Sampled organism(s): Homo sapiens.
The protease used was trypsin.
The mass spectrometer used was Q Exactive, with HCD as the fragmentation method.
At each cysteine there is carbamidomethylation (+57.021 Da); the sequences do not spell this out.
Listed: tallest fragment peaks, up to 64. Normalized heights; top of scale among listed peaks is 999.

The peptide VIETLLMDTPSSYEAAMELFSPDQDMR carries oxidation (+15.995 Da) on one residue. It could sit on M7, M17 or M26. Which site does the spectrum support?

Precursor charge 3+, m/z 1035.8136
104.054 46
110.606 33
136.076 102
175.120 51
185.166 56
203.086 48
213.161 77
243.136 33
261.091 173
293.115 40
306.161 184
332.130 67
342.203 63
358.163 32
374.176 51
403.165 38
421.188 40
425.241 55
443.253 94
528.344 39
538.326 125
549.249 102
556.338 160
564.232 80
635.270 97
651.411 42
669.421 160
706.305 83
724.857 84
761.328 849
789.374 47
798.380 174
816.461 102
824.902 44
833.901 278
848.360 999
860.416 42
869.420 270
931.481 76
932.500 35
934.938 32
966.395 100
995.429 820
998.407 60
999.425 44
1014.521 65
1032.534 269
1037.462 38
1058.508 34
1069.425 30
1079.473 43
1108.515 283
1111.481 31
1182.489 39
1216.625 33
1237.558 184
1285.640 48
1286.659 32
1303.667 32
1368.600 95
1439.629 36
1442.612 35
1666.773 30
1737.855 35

Position of the modification: M7. Written out: VIETLLM[+15.9949]DTPSSYEAAMELFSPDQDMR. Judged by b7 at 816.461, b9 at 1032.534 and y11 at 1368.600, the fit is to M7 and not to M17. There is a fit between y6 at 761.328, y7 at 848.360 and y8 at 995.429 and M7, and none between y6 at 761.328, y7 at 848.360 and y8 at 995.429 and M26.

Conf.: 99%
Fragment assignments: 104.054 [Imm-M], 136.076 [Imm-Y], 175.120 [y1], 185.166 [a2], 203.086 [internal AM], 213.161 [b2], 243.136 [internal IE], 261.091 [internal ME], 293.115 [internal YE], 306.161 [y2], 332.130 [internal AME], 342.203 [b3], 374.176 [internal MEL], 403.165 [internal EAAM], 421.188 [y3], 425.241 [b4-H2O], 443.253 [b4], 528.344 [a5], 538.326 [b5-H2O], 549.249 [y4], 556.338 [b5], 564.232 [internal PSSYE], 635.270 [internal PSSYEA], 651.411 [b6-H2O], 669.421 [b6], 761.328 [y6], 816.461 [b7], 848.360 [y7], 931.481 [b8], 995.429 [y8], 1014.521 [b9-H2O], 1032.534 [b9], 1037.462 [y18++], 1079.473 [y19-NH3++], 1108.515 [y9], 1216.625 [b11], 1237.558 [y10], 1285.640 [b12-H2O], 1368.600 [y11], 1439.629 [y12]